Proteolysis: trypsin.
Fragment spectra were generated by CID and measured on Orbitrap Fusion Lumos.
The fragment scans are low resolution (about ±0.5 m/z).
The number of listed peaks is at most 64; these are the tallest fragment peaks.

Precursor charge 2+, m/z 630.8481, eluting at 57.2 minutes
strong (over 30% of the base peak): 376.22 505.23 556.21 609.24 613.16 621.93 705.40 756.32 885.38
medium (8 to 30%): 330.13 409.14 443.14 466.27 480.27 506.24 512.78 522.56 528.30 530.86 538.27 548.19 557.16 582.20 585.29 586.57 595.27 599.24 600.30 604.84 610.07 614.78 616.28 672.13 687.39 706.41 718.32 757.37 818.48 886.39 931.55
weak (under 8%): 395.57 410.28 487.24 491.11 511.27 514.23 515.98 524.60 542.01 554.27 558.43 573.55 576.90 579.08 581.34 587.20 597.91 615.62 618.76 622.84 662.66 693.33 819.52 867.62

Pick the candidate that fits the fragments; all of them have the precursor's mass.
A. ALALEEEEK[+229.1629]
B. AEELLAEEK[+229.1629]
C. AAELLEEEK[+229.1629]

Pick B, AEELLAEEK[+229.1629]. The matched b and y ions number 5 for A, 13 for B and 5 for C.

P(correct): 99%
What each peak is: {"y1": 376.22, "y2": 505.23, "y4": 705.40, "y5": 818.48, "y6": 931.55, "y6++": 466.27, "y7++": 530.86, "y8++": 595.27, "b3": 330.13, "b4": 443.14, "b5": 556.21, "b7": 756.32, "b8": 885.38, "y2-H2O": 487.24, "y3-H2O": 616.28, "b5-H2O": 538.27, "b6-H2O": 609.24, "a6": 599.24, "p-H2O++": 621.93, "y2 M+1": 506.24, "b5 M+1": 557.16, "b6-H2O M+1": 610.07, "y4 M+1": 706.41, "b7 M+1": 757.37, "y5 M+1": 819.52, "b8 M+1": 886.39}